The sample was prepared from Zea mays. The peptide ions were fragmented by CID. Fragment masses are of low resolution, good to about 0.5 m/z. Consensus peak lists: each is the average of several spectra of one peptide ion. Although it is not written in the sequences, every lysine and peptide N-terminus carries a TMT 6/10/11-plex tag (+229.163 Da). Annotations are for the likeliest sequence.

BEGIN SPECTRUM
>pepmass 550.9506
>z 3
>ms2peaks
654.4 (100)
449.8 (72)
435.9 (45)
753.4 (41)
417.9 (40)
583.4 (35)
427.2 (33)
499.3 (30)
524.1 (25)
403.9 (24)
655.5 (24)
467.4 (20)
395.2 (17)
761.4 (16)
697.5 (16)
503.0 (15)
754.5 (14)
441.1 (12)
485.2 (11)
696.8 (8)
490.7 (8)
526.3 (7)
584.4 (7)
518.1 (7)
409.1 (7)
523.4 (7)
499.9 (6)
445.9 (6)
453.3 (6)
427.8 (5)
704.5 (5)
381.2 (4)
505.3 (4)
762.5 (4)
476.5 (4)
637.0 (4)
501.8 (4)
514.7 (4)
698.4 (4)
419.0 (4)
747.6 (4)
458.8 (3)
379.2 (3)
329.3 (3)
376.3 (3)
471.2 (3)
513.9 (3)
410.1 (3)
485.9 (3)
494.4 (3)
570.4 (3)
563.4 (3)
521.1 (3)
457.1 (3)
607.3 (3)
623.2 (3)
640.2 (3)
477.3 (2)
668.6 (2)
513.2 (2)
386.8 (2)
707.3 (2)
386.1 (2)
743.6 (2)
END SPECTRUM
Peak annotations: [(329.3, "b_1"), (379.2, "y_3"), (449.8, "b_6 2+"), (499.3, "b_7 2+"), (526.3, "y_4"), (583.4, "y_5"), (584.4, "y_5 iso1"), (654.4, "y_6"), (655.5, "y_6 iso1"), (753.4, "y_7"), (754.5, "y_7 iso1"), (761.4, "b_5"), (762.5, "b_5 iso1")]
Top hit: VM(ox)NNGHVAGFFGR
Estimated probability: 99%
Mods: oxidation on M2
Formula: C70[13C]4H112N21[15N]O19S
Cleavages seen: 7 of 12
Stretches of unproven order: M2-G5, F11-R13